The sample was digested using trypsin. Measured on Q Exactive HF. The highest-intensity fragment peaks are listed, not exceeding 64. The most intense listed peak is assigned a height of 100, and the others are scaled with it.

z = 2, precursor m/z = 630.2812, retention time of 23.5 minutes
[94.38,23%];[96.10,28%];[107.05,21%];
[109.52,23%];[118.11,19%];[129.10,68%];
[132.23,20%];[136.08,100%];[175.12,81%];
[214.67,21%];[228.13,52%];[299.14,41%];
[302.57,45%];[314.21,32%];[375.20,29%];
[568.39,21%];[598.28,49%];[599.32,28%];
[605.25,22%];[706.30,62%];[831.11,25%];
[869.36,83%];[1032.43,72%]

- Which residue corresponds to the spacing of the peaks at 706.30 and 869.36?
  Delta = 163.06; match: tyrosine (Y) (residue mass 163.06).

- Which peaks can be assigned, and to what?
  175.12 is y1 +R, 375.20 is y3 +EA, 605.25 is y5 +DD, 706.30 is y6 +T, 869.36 is y7 +Y, 1032.43 is y8 +Y, 228.13 is b3 +AGV, 136.08 is Y immonium

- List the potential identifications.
  AGVYYTDDEAR, 0.99

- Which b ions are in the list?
  b3.

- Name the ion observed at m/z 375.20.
  What appears at m/z 375.20 is y3, namely the last 3 residues (EAR), charge 1+.

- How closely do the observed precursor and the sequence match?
  Expected m/z 630.2806; deviation +1.0 ppm.